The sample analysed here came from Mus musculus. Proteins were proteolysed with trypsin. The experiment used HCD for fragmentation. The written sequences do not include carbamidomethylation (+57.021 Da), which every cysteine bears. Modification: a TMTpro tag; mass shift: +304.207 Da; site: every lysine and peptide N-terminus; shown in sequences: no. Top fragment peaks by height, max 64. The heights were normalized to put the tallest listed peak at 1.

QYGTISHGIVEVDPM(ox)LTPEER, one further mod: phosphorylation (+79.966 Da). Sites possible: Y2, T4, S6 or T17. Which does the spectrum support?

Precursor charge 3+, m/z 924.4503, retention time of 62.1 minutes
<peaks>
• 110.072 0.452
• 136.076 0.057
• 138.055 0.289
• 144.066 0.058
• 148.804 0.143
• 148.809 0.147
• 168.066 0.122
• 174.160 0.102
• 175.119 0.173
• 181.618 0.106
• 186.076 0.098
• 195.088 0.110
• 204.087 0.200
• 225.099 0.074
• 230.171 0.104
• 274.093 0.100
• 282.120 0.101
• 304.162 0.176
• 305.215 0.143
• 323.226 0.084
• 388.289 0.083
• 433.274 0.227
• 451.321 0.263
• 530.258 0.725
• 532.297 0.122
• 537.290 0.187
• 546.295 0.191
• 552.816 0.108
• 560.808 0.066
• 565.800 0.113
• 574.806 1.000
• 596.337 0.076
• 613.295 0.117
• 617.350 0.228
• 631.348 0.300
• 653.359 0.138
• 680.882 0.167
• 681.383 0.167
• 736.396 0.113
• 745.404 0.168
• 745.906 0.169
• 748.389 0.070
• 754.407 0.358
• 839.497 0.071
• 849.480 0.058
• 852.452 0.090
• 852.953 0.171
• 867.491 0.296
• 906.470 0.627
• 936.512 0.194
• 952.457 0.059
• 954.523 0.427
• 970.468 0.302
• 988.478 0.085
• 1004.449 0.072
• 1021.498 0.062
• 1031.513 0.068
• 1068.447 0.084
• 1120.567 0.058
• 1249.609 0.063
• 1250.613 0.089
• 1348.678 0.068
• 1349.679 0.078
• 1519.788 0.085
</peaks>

The location is T17: QYGTISHGIVEVDPM(ox)LT(ph)PEER. Ion(s) b8^2 at 574.806, b9^2 at 631.348 and b6 at 954.523: match for T17, no match for S6. For b8^2 at 574.806, b4 at 754.407 and b6 at 954.523, T17 gives a match and placement on T4 gives none. b8^2 at 574.806, b4 at 754.407 and b6 at 954.523 can be matched with the modification on T17, but not with it on Y2.

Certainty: 0.99
Ions assigned:
- immonium H, 110.072
- immonium Y, 136.076
- y1, 175.119
- HG internal, 195.088
- SH internal, 225.099
- SHG internal, 282.120
- y2, 304.162
- cleaved tag, 305.215
- b1, 433.274
- y4, 530.258
- b7-H2O^2, 537.290
- b7^2, 546.295
- b8-H2O^2, 565.800
- b8^2, 574.806
- b2, 596.337
- y5-H3PO4, 613.295
- b9^2, 631.348
- b3, 653.359
- b10^2, 680.882
- b10^2 isotope, 681.383
- b4-H2O, 736.396
- b11^2, 745.404
- b11^2 isotope, 745.906
- b4, 754.407
- a5, 839.497
- b5-H2O, 849.480
- b13^2, 852.452
- b13^2 isotope, 852.953
- b5, 867.491
- b6-H2O, 936.512
- b6, 954.523
- y8-H3PO4, 970.468
- y8-CH4SO, 1004.449
- y8, 1068.447